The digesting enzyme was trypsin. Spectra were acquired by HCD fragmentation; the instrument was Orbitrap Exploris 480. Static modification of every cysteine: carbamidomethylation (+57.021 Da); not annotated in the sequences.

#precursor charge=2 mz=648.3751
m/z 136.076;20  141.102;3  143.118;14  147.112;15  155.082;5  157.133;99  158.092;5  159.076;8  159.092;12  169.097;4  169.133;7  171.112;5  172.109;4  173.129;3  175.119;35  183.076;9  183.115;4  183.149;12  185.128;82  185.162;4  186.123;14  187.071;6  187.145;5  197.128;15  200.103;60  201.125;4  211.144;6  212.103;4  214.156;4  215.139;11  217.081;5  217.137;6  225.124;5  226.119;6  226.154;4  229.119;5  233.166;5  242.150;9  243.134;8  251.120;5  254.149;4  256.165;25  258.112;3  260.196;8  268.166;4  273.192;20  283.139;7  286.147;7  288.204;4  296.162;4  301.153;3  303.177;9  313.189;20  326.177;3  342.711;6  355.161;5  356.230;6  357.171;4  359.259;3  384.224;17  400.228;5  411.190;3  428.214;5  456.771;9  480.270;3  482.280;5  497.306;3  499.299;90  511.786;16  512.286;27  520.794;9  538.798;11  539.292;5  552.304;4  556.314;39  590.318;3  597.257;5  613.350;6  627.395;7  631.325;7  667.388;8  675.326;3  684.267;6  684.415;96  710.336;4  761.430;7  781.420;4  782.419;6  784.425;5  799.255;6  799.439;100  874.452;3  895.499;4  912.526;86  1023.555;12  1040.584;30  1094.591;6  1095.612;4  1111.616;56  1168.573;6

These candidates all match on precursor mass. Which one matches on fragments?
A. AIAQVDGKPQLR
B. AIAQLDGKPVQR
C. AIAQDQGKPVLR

AIAQLDGKPVQR, candidate B. For the b and y ions, the match counts are 11 for A, 18 for B and 11 for C.

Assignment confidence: 99%
What each peak is: y(1) = 175.12; y(2) = 303.18; y(4) = 499.30; y(5) = 627.40; y(6) = 684.42; y(6) 2+ = 342.71; y(7) = 799.44; y(7) 2+ = 400.23; y(8) = 912.53; y(8) 2+ = 456.77; y(9) = 1040.58; y(9) 2+ = 520.79; y(10) = 1111.62; y(10) 2+ = 556.31; b(2) = 185.13; b(3) = 256.17; b(4) = 384.22; b(5) = 497.31; y(1)-NH3 = 158.09; y(2)-NH3 = 286.15; y(6)-NH3 = 667.39; y(7)-NH3 = 782.42; y(8)-NH3 = 895.50; y(9)-NH3 = 1023.56; y(9)-H2O 2+ = 511.79; y(9)-NH3 2+ = 512.29; y(10)-NH3 = 1094.59; a(2) = 157.13; a(4) = 356.23; int PV-CO = 169.13; int AQ-CO = 172.11; int GK = 186.12; int PV = 197.13; int AQ = 200.10; int LD-CO = 201.13; int QL-CO = 214.16; int KP = 226.15; int LD = 229.12; int QL = 242.15; int DGK = 301.15; int IAQ = 313.19; int AQLD = 428.21